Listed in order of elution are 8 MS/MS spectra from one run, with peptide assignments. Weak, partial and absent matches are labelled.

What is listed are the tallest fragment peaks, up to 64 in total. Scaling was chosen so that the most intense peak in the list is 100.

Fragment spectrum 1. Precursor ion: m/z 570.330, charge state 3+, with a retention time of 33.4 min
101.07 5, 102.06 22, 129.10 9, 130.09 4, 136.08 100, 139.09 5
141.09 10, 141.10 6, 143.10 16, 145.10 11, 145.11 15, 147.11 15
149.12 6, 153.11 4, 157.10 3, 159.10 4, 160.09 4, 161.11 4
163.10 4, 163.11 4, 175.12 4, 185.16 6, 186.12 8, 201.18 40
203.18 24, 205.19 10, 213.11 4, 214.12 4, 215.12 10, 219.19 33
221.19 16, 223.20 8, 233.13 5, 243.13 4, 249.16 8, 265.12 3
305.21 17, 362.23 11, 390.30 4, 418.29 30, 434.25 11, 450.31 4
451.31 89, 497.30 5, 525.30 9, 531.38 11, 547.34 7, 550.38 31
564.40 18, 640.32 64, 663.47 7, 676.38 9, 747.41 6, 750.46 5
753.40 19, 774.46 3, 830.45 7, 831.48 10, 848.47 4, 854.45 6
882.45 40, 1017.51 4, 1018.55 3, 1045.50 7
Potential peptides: {"(itraq8)-GYDIEYLVK(itraq8) selected as M+1": 0.99}
Modifications: an iTRAQ 8-plex tag on the N-terminus and an iTRAQ 8-plex tag on K9
Calculated monoisotopic mass: 1706.9704 Da
From protein: Biosynthetic arginine decarboxylase (speA, B0JUQ5)
Protein positions: 610-618
Order taken from the database: none
Assigned peaks:
101.07 5 unknown, 102.06 22 immonium E, 129.10 9 unknown, 130.09 4 unknown, 136.08 100 immonium Y, 139.09 5 unknown
141.09 10 unknown, 141.10 6 unknown, 143.10 16 unknown, 145.10 11 unknown, 145.11 15 unknown, 147.11 15 unknown
149.12 6 unknown, 153.11 4 unknown, 157.10 3 unknown, 159.10 4 unknown, 160.09 4 unknown, 161.11 4 unknown
163.10 4 unknown, 163.11 4 unknown, 175.12 4 unknown, 185.16 6 unknown, 186.12 8 unknown, 201.18 40 unknown
203.18 24 unknown, 205.19 10 unknown, 213.11 4 unknown, 214.12 4 unknown, 215.12 10 unknown, 219.19 33 unknown
221.19 16 unknown, 223.20 8 unknown, 233.13 5 unknown, 243.13 4 internal IE, 249.16 8 unknown, 265.12 3 unknown
305.21 17 intact tag, 362.23 11 b1, 390.30 4 unknown, 418.29 30 unknown, 434.25 11 unknown, 450.31 4 unknown
451.31 89 y1, 497.30 5 a2, 525.30 9 b2, 531.38 11 unknown, 547.34 7 unknown, 550.38 31 y2
564.40 18 unknown, 640.32 64 b3, 663.47 7 y3, 676.38 9 unknown, 747.41 6 unknown, 750.46 5 unknown
753.40 19 b4, 774.46 3 unknown, 830.45 7 unknown, 831.48 10 unknown, 848.47 4 unknown, 854.45 6 a5
882.45 40 b5, 1017.51 4 a6, 1018.55 3 unknown, 1045.50 7 b6

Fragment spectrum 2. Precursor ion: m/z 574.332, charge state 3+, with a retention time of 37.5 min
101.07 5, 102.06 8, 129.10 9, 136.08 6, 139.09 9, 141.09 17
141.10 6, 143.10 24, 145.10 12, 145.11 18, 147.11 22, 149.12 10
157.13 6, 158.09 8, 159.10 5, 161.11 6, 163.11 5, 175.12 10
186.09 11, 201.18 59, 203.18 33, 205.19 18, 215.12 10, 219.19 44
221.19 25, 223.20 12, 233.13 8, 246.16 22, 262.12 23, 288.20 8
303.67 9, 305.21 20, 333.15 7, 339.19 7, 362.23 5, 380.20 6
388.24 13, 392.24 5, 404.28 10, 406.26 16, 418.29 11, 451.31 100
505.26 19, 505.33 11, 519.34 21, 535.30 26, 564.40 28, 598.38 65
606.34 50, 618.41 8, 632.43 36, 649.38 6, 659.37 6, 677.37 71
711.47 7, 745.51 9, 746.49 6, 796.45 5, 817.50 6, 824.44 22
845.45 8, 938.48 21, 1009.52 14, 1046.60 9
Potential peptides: {"(itraq8)-TEAAFNAIFK(itraq8) selected as M+1": 0.99}
Modifications: an iTRAQ 8-plex tag on the N-terminus and an iTRAQ 8-plex tag on K10
Calculated monoisotopic mass: 1718.9817 Da
From protein: Tetratricopeptide TPR_2 (MAE_53600, B0JYE4)
Protein positions: 47-56
Order taken from the database: none
Assigned peaks:
101.07 5 unknown, 102.06 8 immonium E, 129.10 9 unknown, 136.08 6 unknown, 139.09 9 unknown, 141.09 17 unknown
141.10 6 unknown, 143.10 24 unknown, 145.10 12 unknown, 145.11 18 unknown, 147.11 22 unknown, 149.12 10 unknown
157.13 6 unknown, 158.09 8 unknown, 159.10 5 unknown, 161.11 6 unknown, 163.11 5 unknown, 175.12 10 unknown
186.09 11 unknown, 201.18 59 unknown, 203.18 33 unknown, 205.19 18 unknown, 215.12 10 unknown, 219.19 44 unknown
221.19 25 unknown, 223.20 12 unknown, 233.13 8 unknown, 246.16 22 unknown, 262.12 23 unknown, 288.20 8 unknown
303.67 9 unknown, 305.21 20 intact tag, 333.15 7 internal AFN, 339.19 7 unknown, 362.23 5 unknown, 380.20 6 unknown
388.24 13 unknown, 392.24 5 unknown, 404.28 10 unknown, 406.26 16 b1, 418.29 11 unknown, 451.31 100 y1
505.26 19 unknown, 505.33 11 unknown, 519.34 21 unknown, 535.30 26 b2, 564.40 28 unknown, 598.38 65 y2
606.34 50 b3, 618.41 8 unknown, 632.43 36 unknown, 649.38 6 a4, 659.37 6 b4-H2O, 677.37 71 b4
711.47 7 y3, 745.51 9 unknown, 746.49 6 unknown, 796.45 5 a5, 817.50 6 unknown, 824.44 22 b5
845.45 8 unknown, 938.48 21 b6, 1009.52 14 b7, 1046.60 9 unknown

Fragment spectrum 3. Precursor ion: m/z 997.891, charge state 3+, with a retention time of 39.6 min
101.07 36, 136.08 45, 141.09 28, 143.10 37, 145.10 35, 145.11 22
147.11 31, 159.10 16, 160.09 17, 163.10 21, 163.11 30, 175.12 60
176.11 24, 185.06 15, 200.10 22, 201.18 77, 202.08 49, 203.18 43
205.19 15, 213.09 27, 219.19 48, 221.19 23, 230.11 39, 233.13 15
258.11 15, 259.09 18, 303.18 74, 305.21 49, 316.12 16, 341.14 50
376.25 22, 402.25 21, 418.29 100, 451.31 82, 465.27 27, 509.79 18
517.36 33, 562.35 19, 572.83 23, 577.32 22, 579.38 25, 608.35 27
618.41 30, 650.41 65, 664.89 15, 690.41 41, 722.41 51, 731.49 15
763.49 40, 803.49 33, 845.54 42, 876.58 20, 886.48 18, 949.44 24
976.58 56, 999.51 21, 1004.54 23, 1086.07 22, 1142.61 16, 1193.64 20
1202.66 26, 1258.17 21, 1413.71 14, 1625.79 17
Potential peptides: {"(itraq8)-LVTINMPEPDQLTQTEILAQK(itraq8) selected as M+1": 0.90}
Modifications: an iTRAQ 8-plex tag on the N-terminus and an iTRAQ 8-plex tag on K21
Calculated monoisotopic mass: 2989.6619 Da
From protein: Gas vesicle protein (gvpN, B0JPL1)
Protein positions: 196-216
Order taken from the database: P7-E8, P9-E16
Assigned peaks:
101.07 36 immonium Q, 136.08 45 unknown, 141.09 28 unknown, 143.10 37 unknown, 145.10 35 unknown, 145.11 22 unknown
147.11 31 unknown, 159.10 16 unknown, 160.09 17 unknown, 163.10 21 unknown, 163.11 30 unknown, 175.12 60 unknown
176.11 24 unknown, 185.06 15 unknown, 200.10 22 unknown, 201.18 77 unknown, 202.08 49 unknown, 203.18 43 unknown
205.19 15 unknown, 213.09 27 unknown, 219.19 48 unknown, 221.19 23 unknown, 230.11 39 unknown, 233.13 15 unknown
258.11 15 unknown, 259.09 18 unknown, 303.18 74 unknown, 305.21 49 intact tag, 316.12 16 unknown, 341.14 50 internal PDQ
376.25 22 unknown, 402.25 21 unknown, 418.29 100 b1, 451.31 82 y1, 465.27 27 unknown, 509.79 18 unknown
517.36 33 b2, 562.35 19 y2-NH3, 572.83 23 unknown, 577.32 22 unknown, 579.38 25 y2, 608.35 27 unknown
618.41 30 b3, 650.41 65 y3, 664.89 15 unknown, 690.41 41 unknown, 722.41 51 unknown, 731.49 15 b4
763.49 40 y4, 803.49 33 unknown, 845.54 42 b5, 876.58 20 y5, 886.48 18 y13-NH3 2+, 949.44 24 unknown
976.58 56 b6, 999.51 21 unknown, 1004.54 23 unknown, 1086.07 22 unknown, 1142.61 16 unknown, 1193.64 20 unknown
1202.66 26 b8, 1258.17 21 unknown, 1413.71 14 unknown, 1625.79 17 unknown

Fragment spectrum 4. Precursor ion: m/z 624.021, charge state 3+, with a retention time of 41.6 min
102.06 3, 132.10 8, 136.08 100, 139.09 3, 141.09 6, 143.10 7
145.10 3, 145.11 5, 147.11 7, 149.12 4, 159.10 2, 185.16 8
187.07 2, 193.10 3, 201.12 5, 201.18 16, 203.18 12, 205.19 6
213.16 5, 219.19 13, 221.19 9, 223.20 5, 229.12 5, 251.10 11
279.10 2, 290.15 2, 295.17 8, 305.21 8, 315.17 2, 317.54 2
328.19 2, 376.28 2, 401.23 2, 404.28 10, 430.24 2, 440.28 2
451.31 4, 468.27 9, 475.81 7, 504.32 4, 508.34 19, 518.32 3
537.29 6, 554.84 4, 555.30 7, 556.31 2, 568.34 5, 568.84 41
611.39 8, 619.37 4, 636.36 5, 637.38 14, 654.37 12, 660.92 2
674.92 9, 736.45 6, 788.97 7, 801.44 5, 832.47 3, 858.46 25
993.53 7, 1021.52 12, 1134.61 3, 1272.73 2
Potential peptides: {"(itraq8)-YSVFGYLVQ(deam)GK(itraq8)": 0.99}
Modifications: an iTRAQ 8-plex tag on the N-terminus, deamidation on Q9 and an iTRAQ 8-plex tag on K11
Calculated monoisotopic mass: 1869.0498 Da
From protein: peptidylprolyl isomerase (MAE_13090, B0JTU3)
Protein positions: 334-344
Order taken from the database: S2-V3
Assigned peaks:
102.06 3 unknown, 132.10 8 unknown, 136.08 100 immonium Y, 139.09 3 unknown, 141.09 6 unknown, 143.10 7 unknown
145.10 3 unknown, 145.11 5 unknown, 147.11 7 unknown, 149.12 4 unknown, 159.10 2 unknown, 185.16 8 internal LV-CO
187.07 2 internal Q(deam)G, 193.10 3 unknown, 201.12 5 internal VQ(deam)-CO, 201.18 16 unknown, 203.18 12 unknown, 205.19 6 unknown
213.16 5 internal LV, 219.19 13 unknown, 221.19 9 unknown, 223.20 5 unknown, 229.12 5 internal VQ(deam), 251.10 11 unknown
279.10 2 unknown, 290.15 2 unknown, 295.17 8 unknown, 305.21 8 intact tag, 315.17 2 unknown, 317.54 2 unknown
328.19 2 unknown, 376.28 2 unknown, 401.23 2 unknown, 404.28 10 unknown, 430.24 2 unknown, 440.28 2 a1
451.31 4 y1, 468.27 9 b1, 475.81 7 unknown, 504.32 4 unknown, 508.34 19 y2, 518.32 3 unknown
537.29 6 b2-H2O, 554.84 4 unknown, 555.30 7 unknown, 556.31 2 unknown, 568.34 5 unknown, 568.84 41 unknown
611.39 8 unknown, 619.37 4 y3-H2O, 636.36 5 b3-H2O, 637.38 14 y3, 654.37 12 b3, 660.92 2 unknown
674.92 9 unknown, 736.45 6 y4, 788.97 7 unknown, 801.44 5 b4, 832.47 3 unknown, 858.46 25 b5
993.53 7 a6, 1021.52 12 b6, 1134.61 3 b7, 1272.73 2 unknown

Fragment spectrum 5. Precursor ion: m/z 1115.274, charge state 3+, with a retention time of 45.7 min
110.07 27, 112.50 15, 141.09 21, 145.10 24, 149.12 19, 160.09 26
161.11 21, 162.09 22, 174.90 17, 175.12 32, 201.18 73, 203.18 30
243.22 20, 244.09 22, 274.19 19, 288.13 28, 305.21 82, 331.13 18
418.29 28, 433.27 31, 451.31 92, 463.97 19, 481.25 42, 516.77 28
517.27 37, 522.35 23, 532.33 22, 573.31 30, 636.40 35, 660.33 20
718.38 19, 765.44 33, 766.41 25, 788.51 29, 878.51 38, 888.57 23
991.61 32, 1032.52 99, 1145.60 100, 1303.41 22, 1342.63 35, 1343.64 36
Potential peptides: {"(itraq8)-QVGENEAIFGTVTSQDVATVILENAK(itraq8) selected as M+2": 0.90}
Modifications: an iTRAQ 8-plex tag on the N-terminus and an iTRAQ 8-plex tag on K26
Calculated monoisotopic mass: 3340.7976 Da
From protein: Large ribosomal subunit protein bL9 (rplI, B0JQ94)
Protein positions: 87-112
Order taken from the database: G3-A7, F9-V20
Assigned peaks:
110.07 27 unknown, 112.50 15 unknown, 141.09 21 unknown, 145.10 24 unknown, 149.12 19 unknown, 160.09 26 unknown
161.11 21 unknown, 162.09 22 unknown, 174.90 17 unknown, 175.12 32 unknown, 201.18 73 unknown, 203.18 30 unknown
243.22 20 unknown, 244.09 22 unknown, 274.19 19 unknown, 288.13 28 unknown, 305.21 82 intact tag, 331.13 18 unknown
418.29 28 unknown, 433.27 31 b1, 451.31 92 y1, 463.97 19 unknown, 481.25 42 unknown, 516.77 28 unknown
517.27 37 unknown, 522.35 23 y2, 532.33 22 b2, 573.31 30 unknown, 636.40 35 y3, 660.33 20 unknown
718.38 19 unknown, 765.44 33 y4, 766.41 25 unknown, 788.51 29 unknown, 878.51 38 y5, 888.57 23 unknown
991.61 32 y6, 1032.52 99 b7, 1145.60 100 b8, 1303.41 22 unknown, 1342.63 35 unknown, 1343.64 36 unknown

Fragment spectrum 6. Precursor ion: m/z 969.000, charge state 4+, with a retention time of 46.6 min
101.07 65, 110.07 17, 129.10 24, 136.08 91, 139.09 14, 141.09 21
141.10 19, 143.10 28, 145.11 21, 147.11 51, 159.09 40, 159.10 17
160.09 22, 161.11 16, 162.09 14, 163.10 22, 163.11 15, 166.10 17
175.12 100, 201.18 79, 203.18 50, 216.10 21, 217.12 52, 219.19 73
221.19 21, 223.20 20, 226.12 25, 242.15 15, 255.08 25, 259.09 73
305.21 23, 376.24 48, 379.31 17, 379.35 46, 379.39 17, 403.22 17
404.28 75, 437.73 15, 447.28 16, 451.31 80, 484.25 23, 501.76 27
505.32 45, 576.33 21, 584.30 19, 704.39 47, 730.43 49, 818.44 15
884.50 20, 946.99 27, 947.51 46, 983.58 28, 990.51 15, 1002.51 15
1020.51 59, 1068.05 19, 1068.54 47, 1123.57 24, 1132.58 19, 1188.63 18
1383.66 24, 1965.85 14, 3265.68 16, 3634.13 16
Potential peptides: {"(itraq8)-AAEQTSQFSEILQNQGAEVLEMPALEIRPPDR selected as M+1": 0.75, "(itraq8)-AAEQTSQFSEILQN(deam)QGAEVLEMPALEIRPPDR": 0.10}
The 1 Da shift has two readings: isotope or deamidation.
From protein: uroporphyrinogen-III C-methyltransferase (hemD, B0JGU3)
Protein positions: 257-288
Assigned peaks for the first candidate:
101.07 65 immonium Q, 110.07 17 unknown, 129.10 24 unknown, 136.08 91 unknown, 139.09 14 unknown, 141.09 21 unknown
141.10 19 unknown, 143.10 28 unknown, 145.11 21 unknown, 147.11 51 unknown, 159.09 40 unknown, 159.10 17 unknown
160.09 22 unknown, 161.11 16 unknown, 162.09 14 unknown, 163.10 22 unknown, 163.11 15 unknown, 166.10 17 unknown
175.12 100 y1, 201.18 79 unknown, 203.18 50 unknown, 216.10 21 unknown, 217.12 52 unknown, 219.19 73 unknown
221.19 21 unknown, 223.20 20 unknown, 226.12 25 unknown, 242.15 15 unknown, 255.08 25 unknown, 259.09 73 unknown
305.21 23 intact tag, 376.24 48 b1, 379.31 17 unknown, 379.35 46 unknown, 379.39 17 unknown, 403.22 17 unknown
404.28 75 unknown, 437.73 15 unknown, 447.28 16 b2, 451.31 80 unknown, 484.25 23 y4, 501.76 27 unknown
505.32 45 unknown, 576.33 21 b3, 584.30 19 unknown, 704.39 47 b4, 730.43 49 unknown, 818.44 15 y14 2+
884.50 20 unknown, 946.99 27 y17 2+, 947.51 46 unknown, 983.58 28 unknown, 990.51 15 unknown, 1002.51 15 b7-H2O
1020.51 59 b7, 1068.05 19 y19 2+, 1068.54 47 unknown, 1123.57 24 y20-NH3 2+, 1132.58 19 unknown, 1188.63 18 y21 2+
1383.66 24 b10, 1965.85 14 unknown, 3265.68 16 unknown, 3634.13 16 unknown

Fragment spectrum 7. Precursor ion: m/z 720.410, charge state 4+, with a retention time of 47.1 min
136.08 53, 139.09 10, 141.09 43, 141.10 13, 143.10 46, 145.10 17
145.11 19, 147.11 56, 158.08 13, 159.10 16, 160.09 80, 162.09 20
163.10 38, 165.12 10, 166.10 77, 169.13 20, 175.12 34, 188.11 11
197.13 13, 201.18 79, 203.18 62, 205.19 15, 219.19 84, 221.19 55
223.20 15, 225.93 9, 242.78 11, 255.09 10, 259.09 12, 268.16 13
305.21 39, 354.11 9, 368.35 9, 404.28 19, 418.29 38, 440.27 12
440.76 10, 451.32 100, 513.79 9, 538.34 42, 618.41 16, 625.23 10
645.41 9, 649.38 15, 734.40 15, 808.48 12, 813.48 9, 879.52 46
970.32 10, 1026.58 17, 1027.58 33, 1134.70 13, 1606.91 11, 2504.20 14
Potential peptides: {"(itraq8)-LLGGYAFVAEGIPVATGAAFQSK(itraq8) selected as M+3": 0.90}
Modifications: an iTRAQ 8-plex tag on the N-terminus and an iTRAQ 8-plex tag on K23
Calculated monoisotopic mass: 2874.6105 Da
From protein: Pyruvate dehydrogenase E1 component subunit alpha (pdhA, B0JTH0)
Protein positions: 124-146
Order taken from the database: L2-G4, V8-A19, F20-Q21
Assigned peaks:
136.08 53 immonium Y, 139.09 10 unknown, 141.09 43 unknown, 141.10 13 unknown, 143.10 46 unknown, 145.10 17 unknown
145.11 19 unknown, 147.11 56 unknown, 158.08 13 unknown, 159.10 16 unknown, 160.09 80 unknown, 162.09 20 unknown
163.10 38 unknown, 165.12 10 unknown, 166.10 77 unknown, 169.13 20 unknown, 175.12 34 unknown, 188.11 11 unknown
197.13 13 unknown, 201.18 79 unknown, 203.18 62 unknown, 205.19 15 unknown, 219.19 84 unknown, 221.19 55 unknown
223.20 15 unknown, 225.93 9 unknown, 242.78 11 unknown, 255.09 10 unknown, 259.09 12 unknown, 268.16 13 internal GIP
305.21 39 intact tag, 354.11 9 unknown, 368.35 9 unknown, 404.28 19 unknown, 418.29 38 b1, 440.27 12 unknown
440.76 10 unknown, 451.32 100 y1, 513.79 9 unknown, 538.34 42 y2, 618.41 16 unknown, 625.23 10 unknown
645.41 9 b4, 649.38 15 y3-NH3, 734.40 15 unknown, 808.48 12 b5, 813.48 9 y4, 879.52 46 b6
970.32 10 unknown, 1026.58 17 b7, 1027.58 33 b7 isotope, 1134.70 13 unknown, 1606.91 11 unknown, 2504.20 14 unknown

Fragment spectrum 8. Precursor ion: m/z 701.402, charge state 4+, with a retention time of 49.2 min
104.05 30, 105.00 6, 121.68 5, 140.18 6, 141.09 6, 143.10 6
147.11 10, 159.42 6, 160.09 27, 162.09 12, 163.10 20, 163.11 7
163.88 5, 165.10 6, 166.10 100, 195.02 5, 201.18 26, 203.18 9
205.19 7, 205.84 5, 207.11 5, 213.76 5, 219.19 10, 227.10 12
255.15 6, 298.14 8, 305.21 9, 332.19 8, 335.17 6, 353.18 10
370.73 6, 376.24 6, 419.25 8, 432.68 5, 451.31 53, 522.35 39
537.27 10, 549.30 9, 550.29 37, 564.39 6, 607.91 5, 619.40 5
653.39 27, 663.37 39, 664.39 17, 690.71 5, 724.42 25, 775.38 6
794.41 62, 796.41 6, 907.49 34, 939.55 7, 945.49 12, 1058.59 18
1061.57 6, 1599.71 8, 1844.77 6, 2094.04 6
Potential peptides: {"(itraq8)-NMLMIPGPTPVPEAVLLAMAK(itraq8) selected as M+1": 0.99}
Modifications: an iTRAQ 8-plex tag on the N-terminus and an iTRAQ 8-plex tag on K21
Calculated monoisotopic mass: 2800.5878 Da
From protein: Tritium exchange subunit (MAE_45040, B0JTM3)
Protein positions: 5-25
Order taken from the database: P6-G7, P8-L17
Assigned peaks:
104.05 30 immonium M, 105.00 6 unknown, 121.68 5 unknown, 140.18 6 unknown, 141.09 6 unknown, 143.10 6 unknown
147.11 10 unknown, 159.42 6 unknown, 160.09 27 unknown, 162.09 12 unknown, 163.10 20 unknown, 163.11 7 unknown
163.88 5 unknown, 165.10 6 unknown, 166.10 100 unknown, 195.02 5 unknown, 201.18 26 unknown, 203.18 9 unknown
205.19 7 unknown, 205.84 5 unknown, 207.11 5 unknown, 213.76 5 unknown, 219.19 10 unknown, 227.10 12 internal PE
255.15 6 unknown, 298.14 8 unknown, 305.21 9 intact tag, 332.19 8 unknown, 335.17 6 unknown, 353.18 10 internal PGPT
370.73 6 unknown, 376.24 6 unknown, 419.25 8 b1, 432.68 5 unknown, 451.31 53 y1, 522.35 39 y2
537.27 10 unknown, 549.30 9 unknown, 550.29 37 b2, 564.39 6 unknown, 607.91 5 unknown, 619.40 5 unknown
653.39 27 y3, 663.37 39 b3, 664.39 17 unknown, 690.71 5 unknown, 724.42 25 y4, 775.38 6 unknown
794.41 62 b4, 796.41 6 unknown, 907.49 34 b5, 939.55 7 unknown, 945.49 12 unknown, 1058.59 18 unknown
1061.57 6 b7, 1599.71 8 unknown, 1844.77 6 unknown, 2094.04 6 unknown

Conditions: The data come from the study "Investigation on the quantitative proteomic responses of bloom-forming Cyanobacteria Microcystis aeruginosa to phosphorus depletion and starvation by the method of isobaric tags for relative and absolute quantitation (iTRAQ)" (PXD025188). The sample under study is from Microcystis aeruginosa. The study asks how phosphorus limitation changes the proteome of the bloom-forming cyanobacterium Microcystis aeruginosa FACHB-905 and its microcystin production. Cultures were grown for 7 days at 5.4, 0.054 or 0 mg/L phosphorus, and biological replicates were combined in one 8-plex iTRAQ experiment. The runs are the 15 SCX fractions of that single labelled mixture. Sample conditions: strain: FACHB-905; material: cells; medium: BG-11 with varied phosphorus; time: 7 days; mixed conditions: phosphorus 5.4 mg/L (2 replicates), 0.054 mg/L (3 replicates), 0 mg/L (3 replicates); fraction: SCX fraction 6. Proteins were proteolysed with trypsin. For these measurements the instrument was Q Exactive HF and fragmentation was done by HCD.